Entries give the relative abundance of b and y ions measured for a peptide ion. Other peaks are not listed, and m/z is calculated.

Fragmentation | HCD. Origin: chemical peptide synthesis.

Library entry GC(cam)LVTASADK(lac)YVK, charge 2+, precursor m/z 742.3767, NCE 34
147.113 30 y1
246.181 7 y2
409.245 22 y3
609.361 22 y4
724.388 8 y5
795.425 15 y6
882.457 42 y7
953.494 37 y8
1054.542 100 y9
1153.610 58 y10
1266.694 16 y11

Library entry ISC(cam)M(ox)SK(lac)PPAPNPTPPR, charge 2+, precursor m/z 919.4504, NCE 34
175.119 13 y1
369.224 7 y3
522.285 11 y10++
567.325 5 y5
778.421 13 y7
849.458 2 y8
946.510 7 y9
1043.563 100 y10
1243.679 7 y11
1330.711 7 y12

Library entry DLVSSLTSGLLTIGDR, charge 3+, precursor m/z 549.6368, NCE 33
175.119 25 y1
229.118 68 b2
230.629 1 y4++
281.153 1 y5++
290.146 4 y2
328.187 13 b3
347.167 49 y3
415.219 3 b4
460.251 44 y4
502.251 1 b5
561.299 100 y5
615.335 3 b6
674.383 52 y6
716.383 4 b7
787.467 8 y7
844.489 22 y8
860.436 3 b9
931.521 30 y9
973.520 2 b10
1032.568 25 y10
1145.652 2 y11
1232.684 2 y12
1319.717 1 y13

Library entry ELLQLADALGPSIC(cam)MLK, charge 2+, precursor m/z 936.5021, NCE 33
147.113 10 y1
243.134 53 b2
260.197 7 y2
356.218 18 b3
391.237 8 y3
484.277 24 b4
551.268 39 y4
597.361 8 b5
664.352 10 y5
668.398 4 b6
751.384 4 y6
783.425 5 b7
848.437 46 y7
854.462 5 b8
905.458 100 y8
1018.542 37 y9
1089.579 32 y10
1204.606 40 y11
1275.644 50 y12
1388.728 30 y13
1481.767 1 b14
1516.786 5 y14
1629.870 3 y15